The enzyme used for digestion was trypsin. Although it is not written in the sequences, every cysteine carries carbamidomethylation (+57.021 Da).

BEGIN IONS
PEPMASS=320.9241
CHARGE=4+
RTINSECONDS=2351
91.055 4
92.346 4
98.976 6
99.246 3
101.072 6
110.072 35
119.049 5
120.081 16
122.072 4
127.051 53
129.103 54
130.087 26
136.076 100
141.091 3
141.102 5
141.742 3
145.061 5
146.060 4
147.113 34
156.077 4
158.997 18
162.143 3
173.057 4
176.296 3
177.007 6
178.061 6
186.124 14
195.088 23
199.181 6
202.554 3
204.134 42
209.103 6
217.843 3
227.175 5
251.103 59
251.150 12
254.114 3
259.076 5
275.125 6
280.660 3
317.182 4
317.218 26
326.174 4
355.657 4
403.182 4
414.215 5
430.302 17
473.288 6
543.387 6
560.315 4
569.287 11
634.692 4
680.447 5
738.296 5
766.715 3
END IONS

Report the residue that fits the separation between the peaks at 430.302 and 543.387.
Between the peaks lies a gap of 113.085, matching leucine or isoleucine (L/I), for which the residue mass is 113.084.

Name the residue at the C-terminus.
Lysine (K)

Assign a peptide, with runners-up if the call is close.
GDYGHAHILLGK (confidence 99%)

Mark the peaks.
* 110.072 = immonium H
* 129.103 = y1-18
* 130.087 = y1-17
* 136.076 = immonium Y
* 145.061 = a2
* 147.113 = y1
* 173.057 = b2
* 186.124 = y2-18
* 195.088 = int. GH
* 199.181 = int. IL-28
* 204.134 = y2
* 209.103 = int. HA
* 227.175 = int. IL
* 251.150 = int. HI
* 317.218 = y3
* 403.182 = int. GHAH
* 430.302 = y4
* 473.288 = y9^2
* 543.387 = y5
* 680.447 = y6
* 738.296 = b7

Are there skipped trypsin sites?
Zero.

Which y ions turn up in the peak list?
y1, y2, y3, y4, y5, y6 and y9.